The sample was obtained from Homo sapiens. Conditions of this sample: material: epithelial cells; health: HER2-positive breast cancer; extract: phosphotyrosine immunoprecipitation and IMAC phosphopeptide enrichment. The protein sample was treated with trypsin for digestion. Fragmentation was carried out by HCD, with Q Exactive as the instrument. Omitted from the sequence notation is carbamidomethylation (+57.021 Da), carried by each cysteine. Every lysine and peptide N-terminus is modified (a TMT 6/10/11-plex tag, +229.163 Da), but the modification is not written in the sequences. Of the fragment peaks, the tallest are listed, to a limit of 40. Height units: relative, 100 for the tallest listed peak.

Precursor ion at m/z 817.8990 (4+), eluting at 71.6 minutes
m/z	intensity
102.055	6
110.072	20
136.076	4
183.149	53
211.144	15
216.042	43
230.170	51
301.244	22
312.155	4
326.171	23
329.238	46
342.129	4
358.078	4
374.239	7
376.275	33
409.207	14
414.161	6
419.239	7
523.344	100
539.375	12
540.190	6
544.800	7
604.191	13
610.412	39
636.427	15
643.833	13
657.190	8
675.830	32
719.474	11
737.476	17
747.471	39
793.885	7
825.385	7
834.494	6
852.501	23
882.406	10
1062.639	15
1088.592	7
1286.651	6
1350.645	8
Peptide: VPLAHPEDM(ox)DPSDNY(ph)AEPIDTIFK
Probability correct: 98%
Not ruled out: -
Modifications: oxidation on M9 and phosphorylation on Y15
Precursor mass error: +6.6 ppm
Matched intensity: 94%
Bonds covered: 14 of 23
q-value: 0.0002
From protein: Rho GTPase-activating protein 5 (ARHGAP5, Q13017)
Species: Homo sapiens
Residues whose order the peaks leave open: P2-L3, P6-D8, M9-D10, P11-D13, Y15-E17, P18-I19
Interpreted peaks:
- 102.055: E immonium
- 110.072: H immonium
- 136.076: Y immonium
- 183.149: internal PL-28
- 211.144: internal PL
- 216.042: Y(ph) immonium
- 230.170: cleaved tag
- 301.244: a1
- 326.171: internal PID
- 329.238: b1
- 342.129: internal PED
- 358.078: internal NY(ph)
- 374.239: b5^2
- 376.275: y1
- 414.161: internal PSDN
- 419.239: internal PLAH
- 523.344: y2
- 539.375: b3
- 544.800: b8^2
- 604.191: internal PEDM(ox)D
- 610.412: b4
- 636.427: y3
- 657.190: internal PSDNY(ph)
- 675.830: b10^2
- 719.474: a5
- 737.476: y4
- 747.471: b5
- 825.385: b13^2
- 834.494: y5-18
- 852.501: y5
- 882.406: b14^2
- 1062.639: y7
- 1088.592: b8
- 1286.651: b10-64
- 1350.645: b10